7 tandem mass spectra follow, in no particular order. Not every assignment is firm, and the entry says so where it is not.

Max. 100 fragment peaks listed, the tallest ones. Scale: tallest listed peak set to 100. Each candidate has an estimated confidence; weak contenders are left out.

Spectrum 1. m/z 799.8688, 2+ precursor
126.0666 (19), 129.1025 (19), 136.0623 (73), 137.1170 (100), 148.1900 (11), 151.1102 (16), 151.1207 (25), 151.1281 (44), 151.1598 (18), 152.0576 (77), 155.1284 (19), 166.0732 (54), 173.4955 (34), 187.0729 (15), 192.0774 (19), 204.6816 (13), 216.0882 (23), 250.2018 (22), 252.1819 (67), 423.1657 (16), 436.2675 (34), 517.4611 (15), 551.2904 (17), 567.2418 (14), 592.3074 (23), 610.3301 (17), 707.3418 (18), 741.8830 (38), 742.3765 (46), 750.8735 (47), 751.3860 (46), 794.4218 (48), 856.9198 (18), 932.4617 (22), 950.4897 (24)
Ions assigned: 155.1284 = y1, 252.1819 = y2, 610.3301 = y6, 794.4218 = y8, 187.0729 = b2, 436.2675 = b4, 551.2904 = b5, 137.1170 = y1-H2O
Rank 1: GEIK(+8)DSS(ph)PSSSPSPK(+8)
Estimated confidence: 60%
Other candidates: GEIK(+8)DS(ph)SPSSSPSPK(+8) (35%)
Too few site-determining ions to place the modification firmly.
Precursor neutral mass: 1597.723 Da

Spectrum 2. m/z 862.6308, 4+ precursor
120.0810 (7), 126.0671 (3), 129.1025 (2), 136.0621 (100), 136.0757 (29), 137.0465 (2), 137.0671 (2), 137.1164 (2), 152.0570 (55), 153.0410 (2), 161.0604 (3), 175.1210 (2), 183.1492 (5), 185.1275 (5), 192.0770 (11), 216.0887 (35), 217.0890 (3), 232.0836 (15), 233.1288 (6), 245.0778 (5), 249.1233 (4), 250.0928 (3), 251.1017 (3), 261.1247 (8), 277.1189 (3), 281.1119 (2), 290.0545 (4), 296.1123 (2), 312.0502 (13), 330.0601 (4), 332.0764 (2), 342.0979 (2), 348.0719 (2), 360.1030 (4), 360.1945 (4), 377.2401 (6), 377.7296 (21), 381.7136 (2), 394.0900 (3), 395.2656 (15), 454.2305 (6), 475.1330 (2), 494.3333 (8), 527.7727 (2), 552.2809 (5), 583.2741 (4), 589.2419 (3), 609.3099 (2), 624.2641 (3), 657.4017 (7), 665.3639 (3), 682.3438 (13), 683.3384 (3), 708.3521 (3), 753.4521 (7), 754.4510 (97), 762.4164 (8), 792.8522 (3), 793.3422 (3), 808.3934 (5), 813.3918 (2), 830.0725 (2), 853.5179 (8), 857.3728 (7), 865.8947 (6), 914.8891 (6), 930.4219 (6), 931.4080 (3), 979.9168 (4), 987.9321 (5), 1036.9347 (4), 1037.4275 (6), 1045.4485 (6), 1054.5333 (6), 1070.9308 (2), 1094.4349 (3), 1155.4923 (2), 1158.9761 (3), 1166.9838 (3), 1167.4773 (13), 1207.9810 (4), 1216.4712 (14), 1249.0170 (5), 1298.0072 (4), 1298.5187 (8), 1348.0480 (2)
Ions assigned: 185.1275 = y1, 395.2656 = y3, 494.3333 = y4, 657.4017 = y5, 754.4510 = y6, 377.7296 = y6++, 853.5179 = y7, 454.2305 = b4, 583.2741 = b5, 682.3438 = b6, 609.3099 = b12++, 792.8522 = b15++, 857.3728 = b16++, 914.8891 = b17++, 1036.9347 = b19++, 1094.4349 = b20++, 1216.4712 = b22++, 1298.0072 = b23++, 708.3521 = b14-H3PO4++, 808.3934 = b16-H3PO4++, 865.8947 = b17-H3PO4++, 930.4219 = b18-H3PO4++, 987.9321 = b19-H3PO4++, 1045.4485 = b20-H3PO4++, 1167.4773 = b22-H3PO4++, 1249.0170 = b23-H3PO4++, 233.1288 = int PY-CO, 245.0778 = int DE, 261.1247 = int PY, 342.0979 = int DED-H2O, 360.1030 = int DED, 360.1945 = int YVP, 475.1330 = int DEDD, 136.0757 = immonium Y, 683.3384 = b6 isotope, 793.3422 = b15++ isotope, 1037.4275 = b19++ isotope, 1298.5187 = b23++ isotope
Rank 1: AR(+10)TDEVPAGGSR(+10)S(ph)EAEDEDDEDYVPYVPLR(+10)
Estimated confidence: 75%
Other candidates: AR(+10)TDEVPAGGS(ph)R(+10)SEAEDEDDEDYVPYVPLR(+10) (25%)
Too few site-determining ions to place the modification firmly.
Precursor neutral mass: 3446.494 Da

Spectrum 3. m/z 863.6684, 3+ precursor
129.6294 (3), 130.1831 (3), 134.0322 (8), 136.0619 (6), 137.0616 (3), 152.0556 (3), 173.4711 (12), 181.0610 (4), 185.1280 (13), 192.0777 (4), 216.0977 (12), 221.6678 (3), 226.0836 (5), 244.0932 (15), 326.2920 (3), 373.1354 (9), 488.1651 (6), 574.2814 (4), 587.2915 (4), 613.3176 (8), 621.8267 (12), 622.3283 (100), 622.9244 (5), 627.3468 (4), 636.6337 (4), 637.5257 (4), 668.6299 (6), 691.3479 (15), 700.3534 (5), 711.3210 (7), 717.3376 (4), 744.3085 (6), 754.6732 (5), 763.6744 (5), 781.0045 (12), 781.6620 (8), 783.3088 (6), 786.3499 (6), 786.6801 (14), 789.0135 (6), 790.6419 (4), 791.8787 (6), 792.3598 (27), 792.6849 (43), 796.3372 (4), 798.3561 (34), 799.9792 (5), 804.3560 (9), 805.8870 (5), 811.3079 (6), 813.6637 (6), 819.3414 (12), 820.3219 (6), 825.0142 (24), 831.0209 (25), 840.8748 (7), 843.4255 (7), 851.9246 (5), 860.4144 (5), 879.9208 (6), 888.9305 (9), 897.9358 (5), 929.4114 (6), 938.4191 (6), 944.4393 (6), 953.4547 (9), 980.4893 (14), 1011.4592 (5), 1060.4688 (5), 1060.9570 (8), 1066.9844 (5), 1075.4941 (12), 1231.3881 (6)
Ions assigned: -
Rank 1: not identified
Precursor neutral mass: 2587.983 Da

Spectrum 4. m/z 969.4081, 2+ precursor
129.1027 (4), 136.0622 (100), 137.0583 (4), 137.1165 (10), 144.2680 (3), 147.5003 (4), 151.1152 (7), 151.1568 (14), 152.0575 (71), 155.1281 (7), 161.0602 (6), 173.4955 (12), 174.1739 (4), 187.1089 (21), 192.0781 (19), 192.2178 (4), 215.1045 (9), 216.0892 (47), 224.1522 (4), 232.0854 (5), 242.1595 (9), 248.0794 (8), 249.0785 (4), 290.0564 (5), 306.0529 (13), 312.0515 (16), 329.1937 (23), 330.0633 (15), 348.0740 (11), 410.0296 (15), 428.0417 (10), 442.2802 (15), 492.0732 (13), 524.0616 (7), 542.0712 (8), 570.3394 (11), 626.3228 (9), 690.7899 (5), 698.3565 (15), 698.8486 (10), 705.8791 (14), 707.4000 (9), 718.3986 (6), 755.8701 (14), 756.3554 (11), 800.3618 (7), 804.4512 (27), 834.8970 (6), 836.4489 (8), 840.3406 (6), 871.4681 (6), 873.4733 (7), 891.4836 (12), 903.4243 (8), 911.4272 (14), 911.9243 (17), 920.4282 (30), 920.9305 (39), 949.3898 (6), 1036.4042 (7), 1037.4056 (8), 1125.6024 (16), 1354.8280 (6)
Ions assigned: 155.1281 = y1, 242.1595 = y2, 329.1937 = y3, 442.2802 = y4, 570.3394 = y5, 707.4000 = y6, 804.4512 = y7, 891.4836 = y8, 1125.6024 = y10, 215.1045 = b2, 137.1165 = y1-H2O, 224.1522 = y2-H2O, 873.4733 = y8-H2O, 626.3228 = y12-H3PO4++, 698.3565 = y14-H3PO4++, 755.8701 = y15-H3PO4++, 1036.4042 = b11-H3PO4, 187.1089 = a2, 920.4282 = precursor-H3PO4++, 698.8486 = y14-H3PO4++ isotope, 920.9305 = precursor-H3PO4++ isotope, 1037.4056 = b11-H3PO4 isotope
Rank 1: DVDDGSGS(ph)PHSPHQLSSK(+8)
Estimated confidence: 90%
Other candidates: DVDDGS(ph)GSPHSPHQLSSK(+8) (5%)
Too few site-determining ions to place the modification firmly.
Mass error: -1.4 ppm | Matched intensity: 36% | Bonds covered: 10 of 17 | Precursor neutral mass: 1936.802 Da

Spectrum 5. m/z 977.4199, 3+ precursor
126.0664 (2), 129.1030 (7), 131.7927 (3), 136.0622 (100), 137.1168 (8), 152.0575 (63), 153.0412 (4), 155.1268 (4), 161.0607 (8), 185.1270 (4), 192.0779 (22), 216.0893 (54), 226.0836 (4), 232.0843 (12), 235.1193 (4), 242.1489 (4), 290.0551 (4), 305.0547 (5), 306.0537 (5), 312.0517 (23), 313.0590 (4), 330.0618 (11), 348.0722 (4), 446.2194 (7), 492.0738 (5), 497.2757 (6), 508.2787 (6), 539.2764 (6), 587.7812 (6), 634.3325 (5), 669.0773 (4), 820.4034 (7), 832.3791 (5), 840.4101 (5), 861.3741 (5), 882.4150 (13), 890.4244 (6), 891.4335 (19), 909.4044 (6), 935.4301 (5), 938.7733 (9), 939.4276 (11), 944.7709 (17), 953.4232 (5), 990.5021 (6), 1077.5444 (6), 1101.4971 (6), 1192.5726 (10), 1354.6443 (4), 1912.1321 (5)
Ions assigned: -
Rank 1: not identified
Precursor neutral mass: 2929.238 Da

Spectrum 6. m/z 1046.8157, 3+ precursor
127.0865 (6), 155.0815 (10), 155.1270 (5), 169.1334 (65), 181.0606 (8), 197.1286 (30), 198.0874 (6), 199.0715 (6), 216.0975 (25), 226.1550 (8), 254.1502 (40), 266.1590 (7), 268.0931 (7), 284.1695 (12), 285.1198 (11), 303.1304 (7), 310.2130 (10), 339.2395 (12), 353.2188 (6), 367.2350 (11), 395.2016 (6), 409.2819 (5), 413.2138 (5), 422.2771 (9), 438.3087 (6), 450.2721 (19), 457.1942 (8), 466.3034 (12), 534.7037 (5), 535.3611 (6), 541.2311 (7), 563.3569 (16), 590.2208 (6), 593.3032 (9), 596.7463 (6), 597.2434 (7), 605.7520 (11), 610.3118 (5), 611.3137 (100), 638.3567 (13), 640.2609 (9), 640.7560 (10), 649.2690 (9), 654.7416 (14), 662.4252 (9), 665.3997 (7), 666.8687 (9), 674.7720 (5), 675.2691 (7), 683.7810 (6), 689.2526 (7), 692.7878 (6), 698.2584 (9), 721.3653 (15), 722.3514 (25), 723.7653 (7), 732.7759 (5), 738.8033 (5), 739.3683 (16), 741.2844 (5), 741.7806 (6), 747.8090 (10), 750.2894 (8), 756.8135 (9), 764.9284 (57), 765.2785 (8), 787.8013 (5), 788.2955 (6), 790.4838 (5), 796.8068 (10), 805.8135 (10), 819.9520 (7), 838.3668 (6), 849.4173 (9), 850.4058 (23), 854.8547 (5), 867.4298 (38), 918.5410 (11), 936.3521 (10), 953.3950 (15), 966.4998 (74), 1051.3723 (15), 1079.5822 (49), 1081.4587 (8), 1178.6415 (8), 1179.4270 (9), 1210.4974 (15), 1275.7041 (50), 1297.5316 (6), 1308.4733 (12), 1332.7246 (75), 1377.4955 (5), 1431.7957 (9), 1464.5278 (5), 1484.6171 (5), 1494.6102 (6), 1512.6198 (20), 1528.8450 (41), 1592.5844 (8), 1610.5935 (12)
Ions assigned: 155.1270 = y1, 284.1695 = y2, 413.2138 = y3, 611.3137 = y5, 739.3683 = y6, 867.4298 = y7, 966.4998 = y8, 1079.5822 = y9, 1178.6415 = y10, 1275.7041 = y11, 638.3567 = y11++, 1332.7246 = y12, 666.8687 = y12++, 1431.7957 = y13, 1528.8450 = y14, 764.9284 = y14++, 216.0975 = b2, 303.1304 = b3, 765.2785 = b6, 936.3521 = b8, 1051.3723 = b9, 1179.4270 = b10, 590.2208 = b10++, 1308.4733 = b11, 654.7416 = b11++, 698.2584 = b12++, 741.7806 = b13++, 1610.5935 = b14, 266.1590 = y2-H2O, 395.2016 = y3-H2O, 593.3032 = y5-H2O, 721.3653 = y6-H2O, 722.3514 = y6-NH3, 849.4173 = y7-H2O, 850.4058 = y7-NH3, 819.9520 = y15-H2O++, 198.0874 = b2-H2O, 199.0715 = b2-NH3, 285.1198 = b3-H2O, 838.3668 = b8-H3PO4, 953.3950 = b9-H3PO4, 1081.4587 = b10-H3PO4, 541.2311 = b10-H3PO4++, 1210.4974 = b11-H3PO4, 605.7520 = b11-H3PO4++, 1297.5316 = b12-H3PO4, 1377.4955 = b12-H2O, 649.2690 = b12-H3PO4++, 689.2526 = b12-H2O++, 1464.5278 = b13-H2O, 692.7878 = b13-H3PO4++, 1512.6198 = b14-H3PO4, 1592.5844 = b14-H2O, 756.8135 = b14-H3PO4++, 127.0865 = int GP-CO, 155.0815 = int GP, 169.1334 = int PV-CO, 197.1286 = int PV, 254.1502 = int PVG, 310.2130 = int PVI, 353.2188 = int VGPV, 367.2350 = int GPVI, 409.2819 = int PVIV, 450.2721 = int PVGPV, 457.1942 = int PTEE, 563.3569 = int PVGPVI, 665.3997 = int PVIVQQ
Rank 1: SQSS(ph)ER(+10)GNDQESSQPVGPVIVQQPTEEK(+8)
Estimated confidence: 75%
Other candidates: SQS(ph)SER(+10)GNDQESSQPVGPVIVQQPTEEK(+8) (20%)
Too few site-determining ions to place the modification firmly.
Precursor neutral mass: 3137.425 Da

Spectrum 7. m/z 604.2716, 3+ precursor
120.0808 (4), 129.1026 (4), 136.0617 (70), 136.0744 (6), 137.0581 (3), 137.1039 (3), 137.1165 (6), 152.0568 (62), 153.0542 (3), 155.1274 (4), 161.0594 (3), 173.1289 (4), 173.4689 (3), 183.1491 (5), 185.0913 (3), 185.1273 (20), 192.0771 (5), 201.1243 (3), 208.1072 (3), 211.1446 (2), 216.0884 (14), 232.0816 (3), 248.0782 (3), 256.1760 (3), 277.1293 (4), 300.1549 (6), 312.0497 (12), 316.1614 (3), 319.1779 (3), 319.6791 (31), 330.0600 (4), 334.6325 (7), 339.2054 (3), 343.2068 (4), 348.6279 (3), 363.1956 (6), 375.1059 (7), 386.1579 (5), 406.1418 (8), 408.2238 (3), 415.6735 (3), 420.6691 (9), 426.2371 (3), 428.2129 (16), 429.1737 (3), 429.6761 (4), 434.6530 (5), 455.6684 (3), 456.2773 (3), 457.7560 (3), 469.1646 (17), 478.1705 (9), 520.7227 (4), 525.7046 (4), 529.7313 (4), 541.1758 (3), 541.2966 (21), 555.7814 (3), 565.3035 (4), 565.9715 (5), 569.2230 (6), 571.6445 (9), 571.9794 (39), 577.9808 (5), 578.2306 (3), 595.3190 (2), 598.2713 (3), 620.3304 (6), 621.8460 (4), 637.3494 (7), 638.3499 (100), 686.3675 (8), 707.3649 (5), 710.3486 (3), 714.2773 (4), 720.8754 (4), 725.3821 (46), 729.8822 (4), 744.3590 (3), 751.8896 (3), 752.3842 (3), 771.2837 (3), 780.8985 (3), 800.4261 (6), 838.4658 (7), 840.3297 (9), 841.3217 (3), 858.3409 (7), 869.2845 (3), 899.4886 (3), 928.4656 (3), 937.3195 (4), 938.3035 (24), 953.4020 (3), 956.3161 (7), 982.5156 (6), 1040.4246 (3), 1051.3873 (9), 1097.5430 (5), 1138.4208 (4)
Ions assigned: 185.1273 = y1, 300.1549 = y2, 428.2129 = y3, 541.2966 = y4, 638.3499 = y5, 319.6791 = y5++, 725.3821 = y6, 363.1956 = y6++, 838.4658 = y7, 982.5156 = y9, 1097.5430 = y10, 707.3649 = y6-H2O, 744.3590 = y14-H3PO4++, 208.1072 = b2-H2O, 375.1059 = b3-H2O, 348.6279 = b6-H2O++, 406.1418 = b7-H2O++, 869.2845 = b8-NH3, 434.6530 = b8-H2O++, 956.3161 = b9-NH3, 478.1705 = b9-H2O++, 578.2306 = b11-H2O++, 598.2713 = precursor-H2O+++, 339.2054 = int PLQ, 426.2371 = int SPLQ
Rank 1: QPS(ph)PSHDGSLSPLQDR(+10)
Estimated confidence: 95%
Other candidates: QPSPS(ph)HDGSLSPLQDR(+10) (5%)
Too few site-determining ions to place the modification firmly.
Mass error: +0.4 ppm | Matched intensity: 39% | Bonds covered: 9 of 15 | Precursor neutral mass: 1809.793 Da

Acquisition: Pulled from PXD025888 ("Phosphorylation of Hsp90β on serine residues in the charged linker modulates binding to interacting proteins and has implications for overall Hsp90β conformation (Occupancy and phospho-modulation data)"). Species of origin: Homo sapiens. What were the spectra measured on? Orbitrap Fusion.